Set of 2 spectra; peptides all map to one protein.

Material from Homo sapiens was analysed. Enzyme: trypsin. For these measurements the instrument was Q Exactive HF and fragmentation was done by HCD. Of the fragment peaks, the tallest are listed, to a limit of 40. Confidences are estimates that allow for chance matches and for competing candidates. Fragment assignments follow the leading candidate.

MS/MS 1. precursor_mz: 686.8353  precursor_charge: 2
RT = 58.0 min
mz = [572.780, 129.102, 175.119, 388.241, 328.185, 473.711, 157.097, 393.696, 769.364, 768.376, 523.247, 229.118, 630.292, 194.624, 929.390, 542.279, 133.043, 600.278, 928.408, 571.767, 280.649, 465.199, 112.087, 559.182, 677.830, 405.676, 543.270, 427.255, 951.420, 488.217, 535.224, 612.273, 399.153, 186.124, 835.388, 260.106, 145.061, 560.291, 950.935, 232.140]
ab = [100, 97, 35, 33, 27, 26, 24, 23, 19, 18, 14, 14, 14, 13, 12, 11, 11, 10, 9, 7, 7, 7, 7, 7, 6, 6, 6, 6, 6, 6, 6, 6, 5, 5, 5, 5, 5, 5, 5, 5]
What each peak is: 572.78 -> y10++, 175.12 -> y1+, 388.24 -> y3+, 328.19 -> b3+, 473.71 -> y8++, 393.70 -> y7++, 769.36 -> y7-NH3+, 768.38 -> y7-H2O+, 523.25 -> y9++, 229.12 -> b2+, 630.29 -> y11++, 929.39 -> y8-NH3+, 542.28 -> y5-H2O+, 133.04 -> imm(C(cam)), 928.41 -> y8-H2O+, 465.20 -> y8-NH3++, 112.09 -> imm(R-NH3), 677.83 -> prec-H2O++, 427.26 -> b4+, 612.27 -> internal PEGDGR, 399.15 -> internal PEGD, 260.11 -> internal VC[+57.0215], 560.29 -> y5+
Sequence: IDVVC[+57.0215]PEGDGRR
Conf.: near certain
Close rivals: none found

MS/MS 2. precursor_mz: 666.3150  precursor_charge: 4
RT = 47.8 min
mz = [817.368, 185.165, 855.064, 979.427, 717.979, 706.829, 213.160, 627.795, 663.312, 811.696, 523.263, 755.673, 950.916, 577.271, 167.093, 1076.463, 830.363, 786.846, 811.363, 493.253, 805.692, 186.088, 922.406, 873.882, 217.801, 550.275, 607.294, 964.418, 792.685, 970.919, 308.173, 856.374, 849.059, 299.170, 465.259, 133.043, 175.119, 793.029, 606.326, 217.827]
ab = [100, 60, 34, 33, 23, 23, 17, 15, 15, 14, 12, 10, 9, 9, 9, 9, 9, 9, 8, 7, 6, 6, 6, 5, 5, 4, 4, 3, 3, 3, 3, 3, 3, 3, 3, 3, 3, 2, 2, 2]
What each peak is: 817.37 -> y23+++, 185.17 -> a2+, 855.06 -> y24+++, 979.43 -> y19++, 717.98 -> y20+++, 706.83 -> y13++, 213.16 -> b2+, 627.80 -> y11++, 663.31 -> y12++, 523.26 -> y4+, 755.67 -> y21+++, 950.92 -> y18++, 577.27 -> y10++, 1076.46 -> y20++, 830.36 -> y15++, 786.85 -> y14++, 493.25 -> internal GQLH[+57.0215], 186.09 -> internal GQ, 922.41 -> y17++, 873.88 -> y16++, 970.92 -> y19-NH3++, 308.17 -> internal LH[+57.0215], 299.17 -> internal LGQ, 133.04 -> imm(C(cam)), 175.12 -> y1+
Sequence: VLGQLH[+57.0215]GGPSSC[+57.0215]SATGTNRSDQYGR
Conf.: very likely
Close rivals: none found

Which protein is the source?
Protease 1 (P15636, Achromobacter lyticus).

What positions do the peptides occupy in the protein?
IDVVCPEGDGRR (213-224), VLGQLHGGPSSCSATGTNRSDQYGR (410-434).

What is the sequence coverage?
6% coverage, from 37 of 653 residues.